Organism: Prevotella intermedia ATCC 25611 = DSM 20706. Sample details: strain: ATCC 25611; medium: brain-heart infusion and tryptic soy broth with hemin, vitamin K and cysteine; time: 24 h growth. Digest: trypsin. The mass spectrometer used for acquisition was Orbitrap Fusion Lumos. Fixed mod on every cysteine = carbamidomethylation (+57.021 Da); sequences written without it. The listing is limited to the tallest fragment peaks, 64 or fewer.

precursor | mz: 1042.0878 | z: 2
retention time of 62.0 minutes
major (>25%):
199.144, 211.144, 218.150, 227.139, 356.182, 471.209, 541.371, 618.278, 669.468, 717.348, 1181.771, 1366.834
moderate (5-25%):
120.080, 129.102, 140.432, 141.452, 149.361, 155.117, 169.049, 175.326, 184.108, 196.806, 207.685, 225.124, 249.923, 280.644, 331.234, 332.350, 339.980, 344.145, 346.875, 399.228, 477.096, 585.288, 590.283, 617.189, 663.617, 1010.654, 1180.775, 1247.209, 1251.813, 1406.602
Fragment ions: 218.150 y2, 331.234 y3, 541.371 y5, 669.468 y6, 1010.654 y9, 1180.775 y11, 1251.813 y12, 1366.834 y13, 227.139 b2, 356.182 b3, 471.209 b4, 618.278 b5, 717.348 b6, 129.102 y1-H2O, 199.144 a2, 590.283 a5, 211.144 internal PI, 344.145 internal VED, 399.228 internal GIEV, 120.080 immonium F
Top candidate: [+26.0157]-TVEDFVDAGIEVLKPIIAK
ID confidence: 0.90
Modified residues: an acetaldehyde adduct on the N-terminus
Intensity explained: 71%
Cleavages seen: 12 of 18
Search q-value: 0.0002
Residues whose order the peaks leave open: T1-V2, G9-I10, E11-L13, P15-I16, A18-K19